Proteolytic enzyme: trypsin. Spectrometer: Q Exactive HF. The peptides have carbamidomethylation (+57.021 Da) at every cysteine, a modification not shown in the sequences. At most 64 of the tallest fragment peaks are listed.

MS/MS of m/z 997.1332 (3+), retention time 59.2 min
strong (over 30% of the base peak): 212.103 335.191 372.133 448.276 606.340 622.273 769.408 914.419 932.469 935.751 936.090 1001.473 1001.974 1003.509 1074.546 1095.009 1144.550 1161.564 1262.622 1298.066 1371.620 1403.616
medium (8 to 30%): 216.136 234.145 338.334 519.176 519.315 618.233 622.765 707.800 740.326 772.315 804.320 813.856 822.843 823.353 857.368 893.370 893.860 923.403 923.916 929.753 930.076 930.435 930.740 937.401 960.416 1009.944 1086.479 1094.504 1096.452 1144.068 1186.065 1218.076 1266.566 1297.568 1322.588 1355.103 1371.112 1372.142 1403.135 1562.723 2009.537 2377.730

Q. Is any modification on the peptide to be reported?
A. Yep: oxidation on M6.

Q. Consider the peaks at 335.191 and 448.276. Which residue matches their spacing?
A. Gap: 113.085 | Match: leucine or isoleucine (L/I) | Residue mass: 113.084

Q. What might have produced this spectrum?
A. ALPNCM[Oxidation]VWRPADGNETSAAYYSALTSK
Confidence in the match: near certain

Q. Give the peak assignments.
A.
m/z 216.136: y2-H2O
m/z 234.145: y2
m/z 335.191: y3
m/z 372.133: internal-PNC
m/z 448.276: y4
m/z 519.315: y5
m/z 606.340: y6
m/z 618.233: internal-PNCM[Oxidation]V
m/z 769.408: y7
m/z 804.320: internal-PNCM[Oxidation]VW
m/z 914.419: y18-H2O++
m/z 932.469: y8
m/z 935.751: y25+++
m/z 936.090: y25+++ iso1
m/z 1001.473: y19++
m/z 1001.974: y19++ iso1
m/z 1003.509: y9
m/z 1074.546: y10
m/z 1094.504: y20++
m/z 1095.009: y20++ iso1
m/z 1144.068: y21++
m/z 1144.550: b9
m/z 1161.564: y11
m/z 1262.622: y12
m/z 1297.568: y23++
m/z 1298.066: y23++ iso1
m/z 1403.135: y25++
m/z 1562.723: y15